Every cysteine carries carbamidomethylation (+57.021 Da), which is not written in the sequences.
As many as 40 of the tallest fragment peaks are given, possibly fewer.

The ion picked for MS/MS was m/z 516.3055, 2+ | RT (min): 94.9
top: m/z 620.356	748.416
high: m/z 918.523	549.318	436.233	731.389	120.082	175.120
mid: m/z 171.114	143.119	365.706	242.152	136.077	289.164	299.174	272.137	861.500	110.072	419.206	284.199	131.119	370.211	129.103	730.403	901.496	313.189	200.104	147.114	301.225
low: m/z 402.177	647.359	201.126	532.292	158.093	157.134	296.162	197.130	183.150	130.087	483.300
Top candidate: LGIQAIFNR (confidence 0.99)
Modified residues: none; Molecular formula: C47H78N14O12; Calculated mass: 1030.5924 Da; Mass error: +4.0 ppm; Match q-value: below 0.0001; Protein match: Serpin domain-containing protein (692573, A0A8R2R4K6); Protein positions: 306-314; Species: Bombyx mori
Assignments: 175.120 (y1), 289.164 (y2), 436.233 (y3), 549.318 (y4), 620.356 (y5), 748.416 (y6), 861.500 (y7), 918.523 (y8), 171.114 (b2), 284.199 (b3), 483.300 (b5), 158.093 (y1-17), 272.137 (y2-17), 419.206 (y3-17), 532.292 (y4-17), 731.389 (y6-17), 901.496 (y8-17), 143.119 (a2), 200.104 (internal QA), 242.152 (internal IQ), 299.174 (internal GIQ), 313.189 (internal IQA), 370.211 (internal GIQA), 120.082 (imm F)

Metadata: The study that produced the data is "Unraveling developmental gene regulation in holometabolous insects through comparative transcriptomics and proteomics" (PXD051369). Material from Bombyx mori was analysed. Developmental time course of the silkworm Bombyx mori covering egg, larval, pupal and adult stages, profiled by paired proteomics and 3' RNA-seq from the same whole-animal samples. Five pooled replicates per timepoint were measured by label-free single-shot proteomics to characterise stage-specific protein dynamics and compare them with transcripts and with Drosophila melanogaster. Sample details: material: whole animal; time: egg, freshly laid (white); stage: egg. Digestion: trypsin. MS2 spectra: HCD, acquired on Orbitrap Exploris 480.